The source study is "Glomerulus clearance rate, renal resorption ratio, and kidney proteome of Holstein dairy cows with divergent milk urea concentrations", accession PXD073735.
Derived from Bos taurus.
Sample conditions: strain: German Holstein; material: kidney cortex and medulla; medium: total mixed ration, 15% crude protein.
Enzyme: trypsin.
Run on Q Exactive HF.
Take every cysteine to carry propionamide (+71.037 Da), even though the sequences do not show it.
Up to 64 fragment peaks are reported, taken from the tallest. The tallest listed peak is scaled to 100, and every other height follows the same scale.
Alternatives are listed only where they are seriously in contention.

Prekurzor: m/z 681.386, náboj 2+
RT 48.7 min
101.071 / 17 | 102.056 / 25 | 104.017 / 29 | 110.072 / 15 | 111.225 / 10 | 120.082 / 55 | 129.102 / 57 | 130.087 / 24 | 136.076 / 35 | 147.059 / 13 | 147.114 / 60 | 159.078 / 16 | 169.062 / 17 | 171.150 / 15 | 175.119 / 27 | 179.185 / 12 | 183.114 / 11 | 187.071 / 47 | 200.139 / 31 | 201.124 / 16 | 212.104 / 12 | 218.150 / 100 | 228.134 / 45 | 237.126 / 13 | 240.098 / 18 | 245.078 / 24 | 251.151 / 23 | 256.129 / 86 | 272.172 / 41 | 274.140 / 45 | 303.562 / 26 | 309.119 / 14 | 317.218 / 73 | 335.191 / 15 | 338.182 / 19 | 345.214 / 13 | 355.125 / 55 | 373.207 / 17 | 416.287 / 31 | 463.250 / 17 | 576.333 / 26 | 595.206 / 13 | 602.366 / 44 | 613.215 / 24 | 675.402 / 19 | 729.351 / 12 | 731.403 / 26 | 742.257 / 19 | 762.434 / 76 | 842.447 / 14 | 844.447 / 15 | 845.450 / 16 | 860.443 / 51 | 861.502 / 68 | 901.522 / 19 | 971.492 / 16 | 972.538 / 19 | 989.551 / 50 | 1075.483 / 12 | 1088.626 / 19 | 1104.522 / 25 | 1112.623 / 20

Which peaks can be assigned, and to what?
mz,ion
101.071,imm Q
129.102,y1-18
130.087,y1-17
147.114,y1
256.129,b3-18
274.140,b3
335.191,y3
345.214,a4
373.207,b4
463.250,y4
576.333,y5
675.402,y6
762.434,y7
861.502,y8
972.538,y9-17
989.551,y9
1088.626,y10

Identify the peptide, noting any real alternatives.
SSVVQVSVLQSTK
ID confidence: 99%
Close rivals: nothing close
Probably mixed in: EGADEEEWVVAK [z=2] - b2 187.071, y2 218.150, y3 317.218, y4 416.287, y5 602.366, y6 731.403, y7 860.443, y9 1104.522